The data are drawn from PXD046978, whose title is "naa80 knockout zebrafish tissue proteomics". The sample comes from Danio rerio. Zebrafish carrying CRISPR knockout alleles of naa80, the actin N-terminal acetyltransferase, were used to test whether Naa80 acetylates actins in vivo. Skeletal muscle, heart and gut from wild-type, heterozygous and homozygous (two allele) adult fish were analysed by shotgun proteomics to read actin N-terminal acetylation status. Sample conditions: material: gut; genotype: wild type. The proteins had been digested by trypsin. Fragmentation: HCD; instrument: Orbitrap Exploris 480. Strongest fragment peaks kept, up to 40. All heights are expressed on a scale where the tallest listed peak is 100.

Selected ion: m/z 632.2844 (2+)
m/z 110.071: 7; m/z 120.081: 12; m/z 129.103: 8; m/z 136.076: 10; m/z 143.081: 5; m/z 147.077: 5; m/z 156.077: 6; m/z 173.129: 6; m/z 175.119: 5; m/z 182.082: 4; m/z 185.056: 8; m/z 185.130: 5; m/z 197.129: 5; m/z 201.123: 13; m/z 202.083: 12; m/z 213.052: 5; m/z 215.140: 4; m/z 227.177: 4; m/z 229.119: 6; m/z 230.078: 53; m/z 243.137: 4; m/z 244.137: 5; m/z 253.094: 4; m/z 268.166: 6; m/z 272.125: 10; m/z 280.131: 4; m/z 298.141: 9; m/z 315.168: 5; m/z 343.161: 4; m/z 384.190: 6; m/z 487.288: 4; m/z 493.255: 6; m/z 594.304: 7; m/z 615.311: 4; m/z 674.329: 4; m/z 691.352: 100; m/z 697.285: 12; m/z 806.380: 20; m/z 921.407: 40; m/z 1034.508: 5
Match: DNIDDPTGNFR - high
Modified residues: none; Elemental formula: C52H78N16O21; Calculated monoisotopic mass: 1262.5527 Da; Matched intensity: 67%; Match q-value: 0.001; Taxon: Danio rerio; Stretches of unproven order: D1-N2, G8-F10
Assigned peaks:
- 120.08: F immonium
- 175.12: y1
- 201.12: internal-ID-CO
- 202.08: a2
- 213.05: b2-NH3
- 229.12: internal-ID
- 230.08: b2
- 315.17: a3
- 343.16: b3
- 493.26: y4
- 594.30: y5
- 674.33: y6-NH3
- 691.35: y6
- 806.38: y7
- 921.41: y8
- 1034.51: y9